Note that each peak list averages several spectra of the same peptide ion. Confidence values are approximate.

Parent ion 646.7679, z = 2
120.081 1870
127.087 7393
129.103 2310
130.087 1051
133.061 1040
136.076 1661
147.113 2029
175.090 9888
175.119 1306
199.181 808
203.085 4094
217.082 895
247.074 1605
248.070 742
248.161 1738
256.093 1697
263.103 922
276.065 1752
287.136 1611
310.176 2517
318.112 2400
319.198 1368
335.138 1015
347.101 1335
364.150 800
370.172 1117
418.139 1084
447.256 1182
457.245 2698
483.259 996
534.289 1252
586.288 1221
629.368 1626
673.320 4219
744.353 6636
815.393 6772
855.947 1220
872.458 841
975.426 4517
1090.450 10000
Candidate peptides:
- AMDC(+57.02)AASEFYK, probability 99%
Formula: C55H81N13O19S2
Source protein: Enolase (eno, P0A6P9)
Location: 244-254
Protein's organism: Escherichia coli
Labelled peaks: 1090.450 -> y9, 175.090 -> a2, 815.393 -> y7, 744.353 -> y6, 975.426 -> y8, 673.320 -> y5, 203.085 -> b2, 457.245 -> y3, 310.176 -> y2, 318.112 -> b3, 129.103 -> y1-H2O, 147.113 -> y1, 120.081 -> imm F, 276.065 -> internal DC(+57.02), 136.076 -> imm Y, 247.074 -> internal MD, 347.101 -> internal DC(+57.02)A, 586.288 -> y4, 418.139 -> internal DC(+57.02)AA, 130.087 -> y1-NH3, 217.082 -> internal SE, 364.150 -> internal SEF, 248.070 -> internal DC(+57.02)-CO

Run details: The biological material was derived from Escherichia coli. Peptides were fragmented with HCD.